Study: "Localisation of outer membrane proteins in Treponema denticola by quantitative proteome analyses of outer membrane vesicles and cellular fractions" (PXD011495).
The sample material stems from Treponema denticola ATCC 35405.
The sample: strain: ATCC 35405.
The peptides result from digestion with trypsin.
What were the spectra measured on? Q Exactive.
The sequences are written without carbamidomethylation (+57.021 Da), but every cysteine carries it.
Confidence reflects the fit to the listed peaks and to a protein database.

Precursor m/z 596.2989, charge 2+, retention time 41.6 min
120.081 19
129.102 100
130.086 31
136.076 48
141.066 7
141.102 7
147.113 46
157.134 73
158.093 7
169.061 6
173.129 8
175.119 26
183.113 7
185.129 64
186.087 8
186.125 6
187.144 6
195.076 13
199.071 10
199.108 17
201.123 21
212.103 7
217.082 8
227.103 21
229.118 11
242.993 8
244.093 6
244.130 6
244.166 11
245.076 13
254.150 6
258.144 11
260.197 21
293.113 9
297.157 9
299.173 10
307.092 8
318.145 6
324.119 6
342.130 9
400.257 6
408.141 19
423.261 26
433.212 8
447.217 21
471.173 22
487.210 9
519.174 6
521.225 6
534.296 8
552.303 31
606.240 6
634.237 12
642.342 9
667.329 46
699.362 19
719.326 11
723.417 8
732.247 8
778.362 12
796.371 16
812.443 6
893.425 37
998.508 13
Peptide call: LANPEDEYLK
Reliability: very high
Elemental formula: C53H82N12O19 | Precursor mass error: +1.1 ppm | Intensity explained: 70% | Cleavages seen: 8 of 9 | Taxon: Treponema denticola | Observed mass: 1190.583 Da | Residues the ladder does not order: L1-A2
Fragment ions:
120.081 19 ?
129.102 100 y1-H2O
130.086 31 y1-NH3
136.076 48 imm Y
141.066 7 ?
141.102 7 ?
147.113 46 y1
157.134 73 a2
158.093 7 internal AN-CO
169.061 6 ?
173.129 8 ?
175.119 26 ?
183.113 7 ?
185.129 64 b2
186.087 8 internal AN
186.125 6 ?
187.144 6 ?
195.076 13 ?
199.071 10 ?
199.108 17 internal PE-CO
201.123 21 ?
212.103 7 internal NP
217.082 8 internal ED-CO
227.103 21 internal PE
229.118 11 ?
242.993 8 ?
244.093 6 ?
244.130 6 ?
244.166 11 ?
245.076 13 internal ED
254.150 6 ?
258.144 11 ?
260.197 21 y2
293.113 9 internal EY
297.157 9 ?
299.173 10 b3
307.092 8 ?
318.145 6 ?
324.119 6 internal PED-H2O
342.130 9 internal PED
400.257 6 ?
408.141 19 internal DEY
423.261 26 y3
433.212 8 ?
447.217 21 y7^2
471.173 22 internal PEDE
487.210 9 ?
519.174 6 ?
521.225 6 internal DEYL
534.296 8 y4-H2O
552.303 31 y4
606.240 6 ?
634.237 12 internal PEDEY
642.342 9 ?
667.329 46 y5
699.362 19 ?
719.326 11 ?
723.417 8 ?
732.247 8 ?
778.362 12 y6-H2O
796.371 16 y6
812.443 6 ?
893.425 37 y7
998.508 13 ?